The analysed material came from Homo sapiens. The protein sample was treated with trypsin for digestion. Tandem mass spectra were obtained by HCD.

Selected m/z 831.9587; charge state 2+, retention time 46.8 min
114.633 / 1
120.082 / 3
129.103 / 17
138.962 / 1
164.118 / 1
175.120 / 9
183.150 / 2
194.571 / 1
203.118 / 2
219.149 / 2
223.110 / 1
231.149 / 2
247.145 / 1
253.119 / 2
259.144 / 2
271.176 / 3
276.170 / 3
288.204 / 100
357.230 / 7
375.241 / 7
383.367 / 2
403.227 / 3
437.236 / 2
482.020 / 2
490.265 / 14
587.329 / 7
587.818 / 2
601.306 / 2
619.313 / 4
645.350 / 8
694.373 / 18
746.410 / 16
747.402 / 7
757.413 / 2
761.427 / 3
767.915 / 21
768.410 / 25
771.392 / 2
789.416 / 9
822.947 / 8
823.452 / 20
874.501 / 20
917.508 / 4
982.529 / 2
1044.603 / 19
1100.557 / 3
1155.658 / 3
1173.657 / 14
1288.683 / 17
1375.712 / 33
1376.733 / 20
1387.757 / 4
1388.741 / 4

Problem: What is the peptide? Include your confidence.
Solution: KFVDEGIKTLEDLR
Estimated confidence: 99%

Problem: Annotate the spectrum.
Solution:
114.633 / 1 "?"
120.082 / 3 "imm F"
129.103 / 17 "?"
138.962 / 1 "?"
164.118 / 1 "?"
175.120 / 9 "y1"
183.150 / 2 "?"
194.571 / 1 "?"
203.118 / 2 "?"
219.149 / 2 "internal FV-CO"
223.110 / 1 "?"
231.149 / 2 "?"
247.145 / 1 "internal FV"
253.119 / 2 "?"
259.144 / 2 "b2-NH3"
271.176 / 3 "y2-NH3"
276.170 / 3 "b2"
288.204 / 100 "y2"
357.230 / 7 "b3-H2O"
375.241 / 7 "b3"
383.367 / 2 "?"
403.227 / 3 "y3"
437.236 / 2 "?"
482.020 / 2 "?"
490.265 / 14 "b4"
587.329 / 7 "y10^2"
587.818 / 2 "?"
601.306 / 2 "b5-H2O"
619.313 / 4 "b5"
645.350 / 8 "y5"
694.373 / 18 "y12^2"
746.410 / 16 "y6"
747.402 / 7 "?"
757.413 / 2 "?"
761.427 / 3 "?"
767.915 / 21 "y13^2"
768.410 / 25 "y13^2 isotope"
771.392 / 2 "b7-H2O"
789.416 / 9 "b7"
822.947 / 8 "precursor-H2O^2"
823.452 / 20 "precursor-NH3^2"
874.501 / 20 "y7"
917.508 / 4 "b8"
982.529 / 2 "?"
1044.603 / 19 "y9"
1100.557 / 3 "?"
1155.658 / 3 "y10-H2O"
1173.657 / 14 "y10"
1288.683 / 17 "y11"
1375.712 / 33 "b12"
1376.733 / 20 "?"
1387.757 / 4 "y12"
1388.741 / 4 "?"

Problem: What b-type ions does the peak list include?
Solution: b2, b3, b4, b5, b7, b8 and b12.

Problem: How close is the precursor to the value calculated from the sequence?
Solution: Expected m/z 831.9567; deviation +2.4 ppm.

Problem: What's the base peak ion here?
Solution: The ion at m/z 288.204 is y2, corresponding to the last 2 residues (LR), charge 1+.